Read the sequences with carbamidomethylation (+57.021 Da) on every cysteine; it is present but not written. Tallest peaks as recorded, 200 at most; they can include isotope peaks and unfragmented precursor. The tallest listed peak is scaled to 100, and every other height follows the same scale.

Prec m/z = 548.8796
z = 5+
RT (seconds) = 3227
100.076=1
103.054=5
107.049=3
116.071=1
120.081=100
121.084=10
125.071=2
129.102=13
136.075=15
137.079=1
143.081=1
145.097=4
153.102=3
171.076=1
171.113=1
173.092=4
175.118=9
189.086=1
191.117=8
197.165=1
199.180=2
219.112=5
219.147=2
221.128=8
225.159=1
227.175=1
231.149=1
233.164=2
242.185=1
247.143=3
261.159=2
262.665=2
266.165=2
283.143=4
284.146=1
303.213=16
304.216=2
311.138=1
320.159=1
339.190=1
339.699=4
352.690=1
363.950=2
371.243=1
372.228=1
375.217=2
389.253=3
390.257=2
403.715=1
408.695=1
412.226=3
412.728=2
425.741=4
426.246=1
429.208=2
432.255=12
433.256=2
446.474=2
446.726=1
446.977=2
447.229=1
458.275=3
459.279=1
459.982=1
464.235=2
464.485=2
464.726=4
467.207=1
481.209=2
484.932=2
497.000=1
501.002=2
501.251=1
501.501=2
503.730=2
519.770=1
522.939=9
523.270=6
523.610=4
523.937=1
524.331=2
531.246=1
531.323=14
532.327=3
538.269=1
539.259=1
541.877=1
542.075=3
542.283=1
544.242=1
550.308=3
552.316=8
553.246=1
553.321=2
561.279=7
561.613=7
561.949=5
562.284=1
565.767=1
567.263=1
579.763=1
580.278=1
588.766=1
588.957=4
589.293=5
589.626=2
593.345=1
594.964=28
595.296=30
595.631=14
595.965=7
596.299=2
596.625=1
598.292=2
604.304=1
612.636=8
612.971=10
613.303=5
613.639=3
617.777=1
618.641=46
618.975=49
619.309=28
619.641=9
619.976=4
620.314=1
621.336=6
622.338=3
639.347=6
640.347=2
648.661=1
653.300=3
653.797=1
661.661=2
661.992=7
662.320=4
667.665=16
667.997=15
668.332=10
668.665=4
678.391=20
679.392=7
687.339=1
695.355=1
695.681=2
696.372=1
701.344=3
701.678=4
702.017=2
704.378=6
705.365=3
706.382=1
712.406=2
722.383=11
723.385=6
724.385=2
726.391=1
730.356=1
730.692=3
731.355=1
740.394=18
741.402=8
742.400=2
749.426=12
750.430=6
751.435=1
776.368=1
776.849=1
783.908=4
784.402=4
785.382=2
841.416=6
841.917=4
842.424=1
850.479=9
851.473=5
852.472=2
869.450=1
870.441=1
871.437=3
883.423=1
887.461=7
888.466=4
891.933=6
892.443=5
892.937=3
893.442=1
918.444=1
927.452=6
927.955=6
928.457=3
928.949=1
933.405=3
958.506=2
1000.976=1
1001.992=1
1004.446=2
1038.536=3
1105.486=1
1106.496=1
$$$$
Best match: KLFYSTFATDDRKEGMTAFVEKR (99%)
Mass error: -2.7 ppm
Intensity explained: 75%
Bonds covered: 18 of 22
Taxon: Homo sapiens
Residues the ladder does not order: K1-L2, R12-E14, G15-M16
Fragment assignments: Imm-F at 120.081; Imm-F isotope at 121.084; Imm-Y at 136.075; Imm-Y isotope at 137.079; AT-CO internal at 145.097; ST-H2O internal at 171.076; AT internal at 173.092; y1 at 175.118; ST internal at 189.086; FA-CO internal at 191.117; FA internal at 219.112; FV-CO internal at 219.147; b2-NH3 at 225.159; LF-CO internal at 233.164; b2 at 242.185; FV internal at 247.143; LF internal at 261.159; y4++ at 266.165; FY-CO internal at 283.143; FY-CO internal isotope at 284.146; y2 at 303.213; y2 isotope at 304.216; FY internal at 311.138; TFA internal at 320.159; y5++ at 339.699; b3-H2O at 371.243; b3-NH3 at 372.228; y6++ at 375.217; b3 at 389.253; b3 isotope at 390.257; y7++ at 425.741; y7++ isotope at 426.246; y3 at 432.255; y3 isotope at 433.256; y9++ at 519.770; y13+++ at 522.939; y13+++ isotope at 523.270; y4 at 531.323; y4 isotope at 532.327; b4 at 552.316; b4 isotope at 553.321; y14+++ at 561.279; y14+++ isotope at 561.613; y14+++ 2nd isotope at 561.949; y14+++ 3rd isotope at 562.284; y15+++ at 594.964; y15+++ isotope at 595.296; y15+++ 2nd isotope at 595.631; y15+++ 3rd isotope at 595.965; y16+++ at 618.641; y16+++ isotope at 618.975; y16+++ 2nd isotope at 619.309; y16+++ 3rd isotope at 619.641; b5-H2O at 621.336; b5-H2O isotope at 622.338; b5 at 639.347; b5 isotope at 640.347; y17+++ at 667.665; y17+++ isotope at 667.997; y17+++ 2nd isotope at 668.332; y17+++ 3rd isotope at 668.665; y5 at 678.391; y5 isotope at 679.392; y18+++ at 701.344; y18+++ isotope at 701.678; y18+++ 2nd isotope at 702.017; b6-H2O at 722.383; b6-H2O isotope at 723.385; b6-H2O 2nd isotope at 724.385; y12++ at 726.391; y19+++ at 730.356; b6 at 740.394; b6 isotope at 741.402; b6 2nd isotope at 742.400; y6 at 749.426; y6 isotope at 750.430; y6 2nd isotope at 751.435; y13++ at 783.908; y13++ isotope at 784.402; y14++ at 841.416; y14++ isotope at 841.917; y14++ 2nd isotope at 842.424; y7 at 850.479; b7-H2O at 869.450; b7-NH3 at 870.441; y15-NH3++ at 883.423; b7 at 887.461; b7 isotope at 888.466; y15++ at 891.933; y16++ at 927.452; y16++ isotope at 927.955; y16++ 2nd isotope at 928.457; b8 at 958.506; y9 at 1038.536

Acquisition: Organism of origin: Homo sapiens. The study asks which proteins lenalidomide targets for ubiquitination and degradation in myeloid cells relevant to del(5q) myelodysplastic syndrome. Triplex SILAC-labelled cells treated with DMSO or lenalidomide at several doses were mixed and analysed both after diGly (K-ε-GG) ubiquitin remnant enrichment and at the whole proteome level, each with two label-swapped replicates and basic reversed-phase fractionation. Conditions of this sample: extract: whole proteome; method: triplex SILAC (light/medium/heavy), basic reversed-phase fractionation, Q Exactive; silac mix: light lenalidomide 1 uM, medium lenalidomide 10 uM, heavy DMSO; fraction: 17. The peptides result from digestion with trypsin. The technique used to fragment the peptides was HCD.